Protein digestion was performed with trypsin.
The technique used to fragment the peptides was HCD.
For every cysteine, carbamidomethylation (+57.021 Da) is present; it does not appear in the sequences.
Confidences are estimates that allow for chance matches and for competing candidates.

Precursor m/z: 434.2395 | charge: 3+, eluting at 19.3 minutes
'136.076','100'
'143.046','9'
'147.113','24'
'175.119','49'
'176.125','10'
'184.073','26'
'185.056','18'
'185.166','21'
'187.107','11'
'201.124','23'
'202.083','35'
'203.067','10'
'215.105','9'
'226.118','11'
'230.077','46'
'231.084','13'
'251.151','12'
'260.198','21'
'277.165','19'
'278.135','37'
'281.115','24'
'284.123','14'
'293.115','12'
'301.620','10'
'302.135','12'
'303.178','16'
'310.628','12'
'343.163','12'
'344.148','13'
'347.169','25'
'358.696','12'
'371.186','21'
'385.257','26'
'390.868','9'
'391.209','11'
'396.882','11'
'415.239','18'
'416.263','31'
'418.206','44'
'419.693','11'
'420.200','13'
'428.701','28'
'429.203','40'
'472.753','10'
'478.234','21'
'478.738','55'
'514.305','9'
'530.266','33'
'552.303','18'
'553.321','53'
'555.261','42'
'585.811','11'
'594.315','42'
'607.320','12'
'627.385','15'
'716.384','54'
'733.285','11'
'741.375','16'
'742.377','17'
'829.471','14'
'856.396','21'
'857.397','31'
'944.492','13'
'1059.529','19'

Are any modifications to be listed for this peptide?
The answer is no.

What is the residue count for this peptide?
It has 10 residues.

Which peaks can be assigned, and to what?
y1 = 175.12 | y2 = 303.18 | y3 = 416.26 | y4 = 553.32 | y4^2+ = 277.17 | y5 = 716.38 | y5^2+ = 358.70 | y6 = 829.47 | y6^2+ = 415.24 | y7 = 944.49 | y7^2+ = 472.75 | y8 = 1059.53 | y8^2+ = 530.27 | y9^2+ = 594.32 | DDI internal = 344.15 | imm. Y = 136.08

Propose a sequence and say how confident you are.
IKDDIYHIQR
Reliability: very high

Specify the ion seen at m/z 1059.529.
m/z 1059.529, ion y8, the last 8 residues (DDIYHIQR), charge 1+.

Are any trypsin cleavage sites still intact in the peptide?
1, located after K2.

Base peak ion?
Assignment for m/z 136.076: imm. Y, i.e. the immonium ion of tyrosine.